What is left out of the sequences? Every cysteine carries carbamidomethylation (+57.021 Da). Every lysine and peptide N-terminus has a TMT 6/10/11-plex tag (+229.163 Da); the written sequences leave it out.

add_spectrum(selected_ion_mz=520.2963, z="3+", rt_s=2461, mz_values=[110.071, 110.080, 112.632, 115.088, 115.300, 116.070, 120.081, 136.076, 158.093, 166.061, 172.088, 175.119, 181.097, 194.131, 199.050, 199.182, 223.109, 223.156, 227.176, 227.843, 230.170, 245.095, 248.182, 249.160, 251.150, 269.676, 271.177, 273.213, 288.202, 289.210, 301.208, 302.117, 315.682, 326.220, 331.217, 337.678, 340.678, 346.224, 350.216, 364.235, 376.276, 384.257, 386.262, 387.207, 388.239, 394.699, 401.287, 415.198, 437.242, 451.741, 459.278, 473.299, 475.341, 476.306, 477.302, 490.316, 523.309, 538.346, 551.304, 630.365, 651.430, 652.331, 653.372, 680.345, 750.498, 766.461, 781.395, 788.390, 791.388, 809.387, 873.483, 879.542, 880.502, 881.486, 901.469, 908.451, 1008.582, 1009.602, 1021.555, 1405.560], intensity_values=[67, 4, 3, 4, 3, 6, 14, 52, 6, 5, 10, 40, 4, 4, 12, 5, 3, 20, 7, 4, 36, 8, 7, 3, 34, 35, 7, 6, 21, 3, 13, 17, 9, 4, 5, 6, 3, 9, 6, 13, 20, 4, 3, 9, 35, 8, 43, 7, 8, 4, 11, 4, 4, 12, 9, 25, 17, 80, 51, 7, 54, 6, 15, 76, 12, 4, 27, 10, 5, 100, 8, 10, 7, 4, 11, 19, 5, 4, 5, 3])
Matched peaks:
y1 +R: 175.12
y2 +L: 288.20
y3 +L: 401.29
y4 +H: 538.35
y4(2+): 269.68
y5 +L: 651.43
y5(2+): 326.22
y6 +V: 750.50
y7 +E: 879.54
y8 +E: 1008.58
b1 +A: 301.21
b2 +S: 388.24
b3 +Y: 551.30
b4 +E: 680.35
b5 +E: 809.39
b6 +V: 908.45
y1-17: 158.09
y2-17: 271.18
y3-17: 384.26
a1: 273.21
a3: 523.31
a5: 781.40
int(LL-28): 199.18
int(LH-28): 223.16
int(LL): 227.18
int(LH): 251.15
int(VLH): 350.22
int(LHL): 364.24
Imm-H: 110.07
Imm-Y: 136.08
cleaved tag: 230.17
First choice: ASYEEVLHLLR, probability 0.99
Error: -3.0 ppm | Source protein: Calsyntenin-1 (CLSTN1, O94985) | Residues: 766-776 | Precursor neutral mass: 1557.867 Da

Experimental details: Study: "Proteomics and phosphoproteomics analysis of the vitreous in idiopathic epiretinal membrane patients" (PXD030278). Biological source: Homo sapiens. The sample: material: vitreous humor. Digestion protease: trypsin. Fragmentation: HCD; instrument: Orbitrap Exploris 480.